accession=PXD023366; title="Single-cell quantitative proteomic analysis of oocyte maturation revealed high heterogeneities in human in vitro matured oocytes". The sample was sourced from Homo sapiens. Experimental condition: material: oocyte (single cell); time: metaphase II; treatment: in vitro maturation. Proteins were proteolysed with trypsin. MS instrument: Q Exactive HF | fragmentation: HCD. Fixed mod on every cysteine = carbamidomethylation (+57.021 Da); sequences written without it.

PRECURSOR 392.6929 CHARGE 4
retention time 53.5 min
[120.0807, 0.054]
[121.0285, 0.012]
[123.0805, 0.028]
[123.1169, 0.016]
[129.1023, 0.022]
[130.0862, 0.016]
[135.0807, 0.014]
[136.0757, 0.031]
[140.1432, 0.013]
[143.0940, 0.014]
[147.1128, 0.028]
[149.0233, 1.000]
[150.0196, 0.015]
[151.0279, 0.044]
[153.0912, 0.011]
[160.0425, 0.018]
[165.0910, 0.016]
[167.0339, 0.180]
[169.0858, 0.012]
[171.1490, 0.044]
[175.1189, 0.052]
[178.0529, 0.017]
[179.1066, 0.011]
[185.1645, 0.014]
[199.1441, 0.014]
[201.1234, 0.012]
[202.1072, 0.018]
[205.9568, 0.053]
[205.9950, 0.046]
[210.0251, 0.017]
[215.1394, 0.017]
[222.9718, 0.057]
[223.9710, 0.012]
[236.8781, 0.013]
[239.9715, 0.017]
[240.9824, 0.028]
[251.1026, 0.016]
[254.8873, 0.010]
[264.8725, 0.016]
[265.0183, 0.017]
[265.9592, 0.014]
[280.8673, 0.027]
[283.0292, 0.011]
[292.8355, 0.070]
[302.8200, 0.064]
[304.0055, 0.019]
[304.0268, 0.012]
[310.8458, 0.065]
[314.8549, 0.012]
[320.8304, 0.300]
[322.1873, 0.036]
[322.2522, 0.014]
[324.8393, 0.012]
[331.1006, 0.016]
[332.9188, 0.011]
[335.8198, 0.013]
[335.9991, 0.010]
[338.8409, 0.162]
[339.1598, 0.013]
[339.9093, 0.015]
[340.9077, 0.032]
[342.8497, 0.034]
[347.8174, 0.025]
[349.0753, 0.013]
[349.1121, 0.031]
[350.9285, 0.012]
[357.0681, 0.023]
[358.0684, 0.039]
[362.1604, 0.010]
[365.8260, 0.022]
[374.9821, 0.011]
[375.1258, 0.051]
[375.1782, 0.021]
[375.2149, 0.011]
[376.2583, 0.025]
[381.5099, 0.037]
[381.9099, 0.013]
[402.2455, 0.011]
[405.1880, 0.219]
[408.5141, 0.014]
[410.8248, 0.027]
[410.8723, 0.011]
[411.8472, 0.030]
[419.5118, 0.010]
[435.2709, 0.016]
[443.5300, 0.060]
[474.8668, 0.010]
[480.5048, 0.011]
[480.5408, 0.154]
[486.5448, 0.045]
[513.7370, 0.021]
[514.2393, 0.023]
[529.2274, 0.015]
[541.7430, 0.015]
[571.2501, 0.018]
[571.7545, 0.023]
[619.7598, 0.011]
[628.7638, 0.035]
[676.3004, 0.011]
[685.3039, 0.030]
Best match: VVLDDKDYFLFR plus a calcium ion in place of two protons (+37.947 Da), site not determined (confidence 40%)
Observed mass: 1566.742 Da
Fragment ions:
- 175.1189: y1 +R
- 322.1873: y2 +F
- 435.2709: y3 +L
- 513.7370: y7^2
- 571.2501: y8^2 +D
- 628.7638: y9^2 +D
- 419.5118: y9^3
- 685.3039: y10^2 +L
- 199.1441: b2 +VV
- 619.7598: y9-H2O^2
- 676.3004: y10-H2O^2
- 171.1490: a2
- 120.0807: immonium F
- 136.0757: immonium Y
- 514.2393: y7^2+i
- 571.7545: y8^2+i